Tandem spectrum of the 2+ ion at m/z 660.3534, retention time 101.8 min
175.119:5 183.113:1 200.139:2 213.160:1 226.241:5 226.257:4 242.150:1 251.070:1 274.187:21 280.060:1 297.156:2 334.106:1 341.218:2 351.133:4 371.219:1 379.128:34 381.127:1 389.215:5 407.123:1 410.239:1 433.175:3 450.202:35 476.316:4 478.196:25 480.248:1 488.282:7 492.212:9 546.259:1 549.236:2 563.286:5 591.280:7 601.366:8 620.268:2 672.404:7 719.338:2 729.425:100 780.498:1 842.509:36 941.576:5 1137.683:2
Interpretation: VC[Trioxidation]QVIGAIVDVR [probable]
Calculated monoisotopic mass: 1318.6915 Da; Precursor mass error: +0.6 ppm; Explained intensity: 90%; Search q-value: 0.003
Explained peaks: 175.119 y1, 213.160 int VI, 242.150 int IGA, 251.070 b2, 274.187 y2, 280.060 int C[Trioxidation]Q, 341.218 int QVI, 351.133 a3, 379.128 b3, 389.215 y3, 450.202 a4, 478.196 b4, 488.282 y4, 492.212 int C[Trioxidation]QVI, 563.286 a5, 591.280 b5, 601.366 y5, 672.404 y6, 719.338 b7, 729.425 y7, 842.509 y8, 941.576 y9

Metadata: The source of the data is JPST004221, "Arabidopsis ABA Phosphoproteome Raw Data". Source species: Arabidopsis thaliana. The sample: strain: Col-0; genotype: wild type; material: root; treatment: abscisic acid (ABA); dose: 50 µM; time: 0 min; extract: phosphopeptide enrichment (HAMMOC). Cleavage enzyme: trypsin. Tandem mass spectra were obtained on Q Exactive by means of HCD fragmentation.